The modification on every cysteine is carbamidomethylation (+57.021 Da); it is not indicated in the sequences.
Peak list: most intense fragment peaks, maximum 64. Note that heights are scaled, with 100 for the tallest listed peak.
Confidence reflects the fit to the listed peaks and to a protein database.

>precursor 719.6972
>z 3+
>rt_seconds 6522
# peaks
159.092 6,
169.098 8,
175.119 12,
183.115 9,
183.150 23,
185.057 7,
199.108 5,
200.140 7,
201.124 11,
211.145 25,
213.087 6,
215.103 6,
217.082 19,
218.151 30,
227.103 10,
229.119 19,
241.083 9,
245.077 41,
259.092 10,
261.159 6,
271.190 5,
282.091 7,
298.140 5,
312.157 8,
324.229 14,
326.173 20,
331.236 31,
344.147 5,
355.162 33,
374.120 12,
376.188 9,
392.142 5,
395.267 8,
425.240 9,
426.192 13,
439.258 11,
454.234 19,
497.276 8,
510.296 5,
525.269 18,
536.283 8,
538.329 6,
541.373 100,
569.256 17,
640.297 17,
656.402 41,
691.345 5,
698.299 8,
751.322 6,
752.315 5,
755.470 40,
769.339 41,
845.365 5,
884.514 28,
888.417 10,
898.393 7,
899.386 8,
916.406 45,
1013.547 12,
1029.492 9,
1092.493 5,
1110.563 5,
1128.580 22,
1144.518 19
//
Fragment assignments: y2 +AK (218.151), y3 +I (331.236), y5 +PI (541.373), y5++ (271.190), y6 +D (656.402), y7 +V (755.470), y8 +E (884.514), y9 +E (1013.547), y10 +D (1128.580), b2 +AP (169.098), b3 +E (298.140), b5 +QV (525.269), b6 +D (640.297), b7 +E (769.339), b8 +F (916.406), b9 +L (1029.492), b10 +D (1144.518), y2-H2O (200.140), y2-NH3 (201.124), y10-H2O (1110.563), b7-H2O (751.322), b7-NH3 (752.315), b8-H2O (898.393), b8-NH3 (899.386), a5 (497.276), a8 (888.417), int. PI-CO (183.150), int. PE-CO (199.108), int. PI (211.145), int. DP (213.087), int. VD (215.103), int. DE-CO (217.082), int. PE (227.103), int. LD (229.119), int. EE-H2O (241.083), int. DE (245.077), int. EE (259.092), int. FL (261.159), int. VDP (312.157), int. PII (324.229), int. DPI (326.173), int. VDE (344.147), int. PEQ (355.162), int. DEE (374.120), int. FLD (376.188), int. PIIA (395.267), int. VDPI (425.240), int. DPII (439.258), int. PEQV (454.234), int. PEQVD (569.256), int. PEQVDE (698.299)
Proposed peptide: APEQVDEFLDEEVDPIIAK
Probability correct: 90%
Mods: none
Elemental formula: C96H149N21O35
Calculated mass: 2156.0525 Da
Mass error: +8.0 ppm
Matched intensity: 91%
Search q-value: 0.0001
Protein match: Adenylosuccinate lyase (A0A8R1WLQ0)
Residues: 458-476
Taxon: Bombyx mori
Measured neutral mass: 2156.070 Da
Stretches of unproven order: A1-P2, Q4-V5, P15-I16, A18-K19

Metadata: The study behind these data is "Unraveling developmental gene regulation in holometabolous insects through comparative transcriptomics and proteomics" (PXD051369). The sample under study is from Bombyx mori. Experimental condition: material: whole animal; time: pupa, day 3 post-pupation; stage: pupa. Protease: trypsin. The measurements used Orbitrap Exploris 480 as the mass spectrometer and HCD for fragmentation.